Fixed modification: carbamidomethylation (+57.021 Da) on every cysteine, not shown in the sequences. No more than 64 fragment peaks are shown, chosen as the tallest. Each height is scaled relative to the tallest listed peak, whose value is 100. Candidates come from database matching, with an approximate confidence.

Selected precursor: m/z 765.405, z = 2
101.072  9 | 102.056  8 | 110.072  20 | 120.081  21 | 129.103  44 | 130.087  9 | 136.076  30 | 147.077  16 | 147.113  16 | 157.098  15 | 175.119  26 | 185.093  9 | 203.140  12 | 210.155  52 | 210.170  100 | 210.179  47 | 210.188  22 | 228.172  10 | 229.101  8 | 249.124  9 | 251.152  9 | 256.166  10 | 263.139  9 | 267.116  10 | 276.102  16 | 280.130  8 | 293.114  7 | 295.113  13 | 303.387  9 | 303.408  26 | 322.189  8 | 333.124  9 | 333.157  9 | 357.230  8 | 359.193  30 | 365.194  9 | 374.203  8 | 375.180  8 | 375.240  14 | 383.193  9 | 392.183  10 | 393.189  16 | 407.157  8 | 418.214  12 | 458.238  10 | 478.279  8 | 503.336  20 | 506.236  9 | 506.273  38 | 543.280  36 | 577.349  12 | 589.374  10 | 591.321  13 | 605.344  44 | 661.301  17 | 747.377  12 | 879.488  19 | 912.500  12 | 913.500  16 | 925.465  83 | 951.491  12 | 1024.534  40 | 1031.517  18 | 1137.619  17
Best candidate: SPAHLVPGVEPSPDK
Probability: 99%
Modifications: none | Calculated monoisotopic mass: 1528.7886 Da | Explained intensity: 40% | Peptide ends: one end was not made by the enzyme | Residues the ladder does not order: S1-P2, A3-H4, P7-E10, P11-S12, P13-D14
Annotation: 925.465 y9 | 129.103 y1-H2O | 605.344 b6 | 1024.534 y10 | 506.273 b5 | 543.280 y5 | 359.193 y3 | 110.072 H immonium | 1137.619 y11 | 393.189 b4 | 147.113 y1 | 157.098 a2 | 577.349 a6 | 365.194 a4 | 383.193 int. PGVE | 130.087 y1-NH3 | 185.093 b2 | 375.180 b4-H2O | 478.279 a5 | 102.056 E immonium | 322.189 int. AHL

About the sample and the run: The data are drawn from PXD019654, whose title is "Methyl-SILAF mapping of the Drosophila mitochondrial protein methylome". Sample species: Drosophila melanogaster. Larvae grown on holidic food with light or isotope-labelled serine; total larval proteins reduced, alkylated, trypsin-digested, desalted on C18; LC-MS/MS on Q Exactive HF. enzyme=trypsin. Fragmentation used: HCD.